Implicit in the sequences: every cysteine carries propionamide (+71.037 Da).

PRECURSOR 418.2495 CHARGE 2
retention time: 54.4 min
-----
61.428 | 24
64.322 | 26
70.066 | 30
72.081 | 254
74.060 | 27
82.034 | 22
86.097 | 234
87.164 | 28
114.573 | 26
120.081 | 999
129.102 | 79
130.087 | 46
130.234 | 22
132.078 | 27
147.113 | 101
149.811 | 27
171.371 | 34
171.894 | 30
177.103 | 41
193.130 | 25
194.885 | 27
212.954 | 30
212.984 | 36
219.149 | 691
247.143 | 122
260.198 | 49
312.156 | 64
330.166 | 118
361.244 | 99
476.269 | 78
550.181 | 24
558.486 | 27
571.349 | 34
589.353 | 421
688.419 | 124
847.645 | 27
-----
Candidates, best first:
* FVLDTLK 99%
PTMs: none
Calculated mass: 834.4851 Da
Error: -0.8 ppm
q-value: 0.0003
From protein: Epoxide hydrolase 2 (EPHX2, F6QS88)
Position in protein: 194-200
Stretches of unproven order: none
Fragment matches:
mz,ion
72.081,imm. V
74.060,imm. T
86.097,imm. L/I
120.081,imm. F
129.102,y1-H2O
130.087,y1-NH3
147.113,y1
219.149,a2
247.143,b2
260.198,y2
312.156,internal-LDT-H2O
330.166,internal-LDT
361.244,y3
476.269,y4
571.349,y5-H2O
589.353,y5
688.419,y6

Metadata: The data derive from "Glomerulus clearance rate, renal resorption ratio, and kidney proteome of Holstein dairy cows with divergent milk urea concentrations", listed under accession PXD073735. The sample is from Bos taurus. Kidney cortex and medulla powder was lysed, separated by SDS-PAGE, and each lane cut into 10 slices for in-gel trypsin digestion. Peptides were run on EASY-nLC 1200 C18 nanoLC with a Q Exactive HF Orbitrap; slice data merged per animal. The sample: strain: German Holstein; material: kidney cortex and medulla; medium: total mixed ration, 15% crude protein. Enzyme: trypsin. Instrument | Q Exactive HF.